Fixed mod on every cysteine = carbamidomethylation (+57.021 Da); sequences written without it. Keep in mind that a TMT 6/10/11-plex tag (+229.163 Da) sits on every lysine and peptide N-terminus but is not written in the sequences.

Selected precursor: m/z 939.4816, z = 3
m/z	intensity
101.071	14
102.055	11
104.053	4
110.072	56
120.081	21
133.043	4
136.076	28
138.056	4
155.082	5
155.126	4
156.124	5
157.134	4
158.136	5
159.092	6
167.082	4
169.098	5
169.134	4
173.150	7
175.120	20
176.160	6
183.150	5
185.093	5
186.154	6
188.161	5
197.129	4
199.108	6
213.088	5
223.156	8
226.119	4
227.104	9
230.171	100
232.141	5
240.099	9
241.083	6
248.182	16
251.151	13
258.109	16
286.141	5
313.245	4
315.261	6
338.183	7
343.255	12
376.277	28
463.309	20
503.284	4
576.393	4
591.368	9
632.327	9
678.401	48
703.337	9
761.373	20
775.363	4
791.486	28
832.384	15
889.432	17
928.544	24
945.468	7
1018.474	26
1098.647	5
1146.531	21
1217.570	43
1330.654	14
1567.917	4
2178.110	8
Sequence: ICEEQEQALQEMGLHLSQSK (prob. 99%)
Modifications: only the fixed ones
Molecular formula: C113[13C]8H200N30[15N]2O40S2
Calculated mass: 2815.4250 Da
Explained intensity: 69%
Backbone bonds with an ion: 16 of 19
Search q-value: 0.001
Residues the ladder does not order: Q10-M12, G13-L14
Fragment annotation:
101.071 immonium Q
102.055 immonium E
104.053 immonium M
110.072 immonium H
133.043 immonium C(cam)
223.156 y2-H2O 2+
230.171 cleaved tag
240.099 int. EQ-H2O
251.151 int. LH
258.109 int. EQ
315.261 a1
338.183 int. HLS
343.255 b1
376.277 y1
463.309 y2
503.284 b2
591.368 y3
632.327 b3
678.401 y4
761.373 b4
791.486 y5
889.432 b5
928.544 y6
1018.474 b6
1098.647 y8
1146.531 b7
1217.570 b8
1330.654 b9

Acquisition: Species of origin: Homo sapiens. Conditions of this sample: strain: iPSC line with NKX2-1 GFP and SFTPC tdTomato reporters; material: iPSC-derived alveolar epithelial type 2 cells; genotype: doxycycline-inducible KRAS G12D in AAVS1; extract: whole proteome; tmt mix: doxycycline vs vehicle. The protease used was trypsin. Instrument used: Q Exactive HF-X. Note that fragments of known charge are reported as if singly charged.